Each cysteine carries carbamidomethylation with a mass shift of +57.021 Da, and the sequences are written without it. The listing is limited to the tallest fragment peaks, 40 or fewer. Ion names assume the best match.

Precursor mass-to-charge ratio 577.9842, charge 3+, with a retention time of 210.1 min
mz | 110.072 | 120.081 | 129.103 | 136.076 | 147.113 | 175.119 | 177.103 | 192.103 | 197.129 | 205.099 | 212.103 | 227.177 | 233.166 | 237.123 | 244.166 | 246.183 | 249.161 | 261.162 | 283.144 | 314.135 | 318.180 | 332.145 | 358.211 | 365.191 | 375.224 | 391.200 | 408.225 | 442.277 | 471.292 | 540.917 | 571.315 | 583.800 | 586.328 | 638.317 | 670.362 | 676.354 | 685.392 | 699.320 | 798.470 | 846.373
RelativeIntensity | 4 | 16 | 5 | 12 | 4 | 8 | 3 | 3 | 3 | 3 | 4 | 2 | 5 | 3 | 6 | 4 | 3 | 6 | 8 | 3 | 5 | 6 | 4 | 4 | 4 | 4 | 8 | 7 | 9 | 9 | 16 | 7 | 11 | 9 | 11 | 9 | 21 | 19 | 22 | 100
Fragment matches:
147.113  y(1) +K
244.166  y(2) +P
358.211  y(3) +N
471.292  y(4) +I
586.328  y(5) +D
685.392  y(6) +V
798.470  y(7) +I
129.103  y(1)-H2O
237.123  a(2)
408.225  int. PNPV
670.362  int. PNPVYV
136.076  immonium Y
First choice: YTPNPVYVIVDINPK
ID confidence: 0.99
Monoisotopic mass: 1730.9243 Da
Precursor mass error: +3.7 ppm
Share of listed intensity explained: 30%
Bond coverage: 7 of 14
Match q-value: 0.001
Source protein: 26S proteasome regulatory subunit, putative (BN1205_016350, B9PHD3)
Protein positions: 141-155
Taxon: Toxoplasma gondii
Neutral mass: 1730.931 Da

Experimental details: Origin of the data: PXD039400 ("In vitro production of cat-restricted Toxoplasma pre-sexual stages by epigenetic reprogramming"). Species in the dataset: Homo sapiens and Toxoplasma gondii RH. Infected human fibroblasts were lysed in cell lysis buffer. Proteins were stacked on a NuPAGE gel and digested in-gel with trypsin. NanoLC-MS/MS used a 200 cm µPAC column, a 360-min gradient and a Q Exactive HF. The sample: strain: RH AP2XII-1 mAID / AP2XI-2 mAID; material: infected human foreskin fibroblast cells; genotype: AP2XII-1 and AP2XI-2 conditional double knockdown (auxin-inducible degron); treatment: indole-3-acetic acid (AP2 depletion); time: 48 h; medium: DMEM with 10% fetal bovine serum. Protease used: trypsin. Acquisition was done on Q Exactive HF.